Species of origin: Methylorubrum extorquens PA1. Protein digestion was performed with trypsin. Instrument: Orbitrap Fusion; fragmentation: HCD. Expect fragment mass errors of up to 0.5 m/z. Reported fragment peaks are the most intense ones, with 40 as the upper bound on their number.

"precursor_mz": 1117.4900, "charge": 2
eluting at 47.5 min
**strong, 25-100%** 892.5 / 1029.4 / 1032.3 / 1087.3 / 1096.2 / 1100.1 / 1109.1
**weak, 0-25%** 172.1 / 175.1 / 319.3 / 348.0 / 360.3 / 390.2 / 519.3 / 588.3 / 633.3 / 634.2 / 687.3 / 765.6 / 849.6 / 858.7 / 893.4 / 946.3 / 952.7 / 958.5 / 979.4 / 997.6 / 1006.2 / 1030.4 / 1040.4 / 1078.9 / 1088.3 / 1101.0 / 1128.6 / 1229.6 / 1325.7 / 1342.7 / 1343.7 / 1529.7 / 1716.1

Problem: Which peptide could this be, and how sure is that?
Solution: {"[+43.0058]-QFAESVGENTVHGSDSADNAR": "90%"}

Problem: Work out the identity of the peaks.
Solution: 172.1: b1 | 175.1: y1 | 319.3: b2 | 360.3: y3 | 390.2: b3 | 519.3: b4 | 588.3: b5-H2O | 633.3: y6 | 634.2: y6 13C | 687.3: b6-H2O | 765.6: y15(2+) | 849.6: y17-H2O(2+) | 858.7: y17(2+) | 892.5: y9 | 893.4: y9 13C | 958.5: y19(2+) | 1029.4: y10 | 1030.4: y10 13C | 1032.3: y20(2+) | 1128.6: y11 | 1229.6: y12 | 1342.7: b12 | 1343.7: y13 | 1529.7: y15

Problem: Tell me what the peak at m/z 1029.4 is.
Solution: For m/z 1029.4, the assignment is y10: the last 10 residues (HGSDSADNAR), charge 1+.

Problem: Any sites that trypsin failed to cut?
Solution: No.

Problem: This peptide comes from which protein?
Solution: Nucleoside diphosphate kinase (ndk, A9W4A4), residues 106 to 126.